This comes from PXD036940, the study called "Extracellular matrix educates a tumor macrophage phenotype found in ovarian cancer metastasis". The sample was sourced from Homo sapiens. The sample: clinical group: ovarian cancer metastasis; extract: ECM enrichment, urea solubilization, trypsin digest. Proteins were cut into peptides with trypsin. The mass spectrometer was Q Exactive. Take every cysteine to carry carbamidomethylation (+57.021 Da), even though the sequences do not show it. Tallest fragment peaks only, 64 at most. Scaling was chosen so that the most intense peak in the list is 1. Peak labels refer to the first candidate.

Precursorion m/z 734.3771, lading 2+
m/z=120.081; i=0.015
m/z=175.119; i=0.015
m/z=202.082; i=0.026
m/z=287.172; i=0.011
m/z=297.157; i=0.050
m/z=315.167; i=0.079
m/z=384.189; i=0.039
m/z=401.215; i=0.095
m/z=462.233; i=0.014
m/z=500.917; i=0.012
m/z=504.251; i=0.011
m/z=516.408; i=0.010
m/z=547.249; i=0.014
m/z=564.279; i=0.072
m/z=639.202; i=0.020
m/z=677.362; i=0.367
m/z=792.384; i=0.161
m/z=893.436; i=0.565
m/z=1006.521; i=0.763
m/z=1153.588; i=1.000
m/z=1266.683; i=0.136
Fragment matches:
* 175.12 = y(1)+
* 401.22 = y(3)+
* 564.28 = y(4)+
* 677.36 = y(5)+
* 792.38 = y(6)+
* 893.44 = y(7)+
* 1006.52 = y(8)+
* 1153.59 = y(9)+
* 1266.68 = y(10)+
* 202.08 = b(2)+
* 315.17 = b(3)+
* 462.23 = b(4)+
* 384.19 = y(3)-NH3+
* 547.25 = y(4)-NH3+
* 297.16 = b(3)-H2O+
* 287.17 = a(3)+
* 120.08 = imm. F
Top hit: NSLFLTDLYPER
Confidence: 0.99
Modified residues: none; Molecular formula: C67H102N16O21; Calculated mass: 1466.7405 Da; Precursor mass error: -0.6 ppm; Matched intensity: 98%; Cleavages seen: 9 of 11; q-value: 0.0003; Protein: Septin-2 (SEPTIN2, Q15019); Organism: Homo sapiens; Neutral mass: 1466.740 Da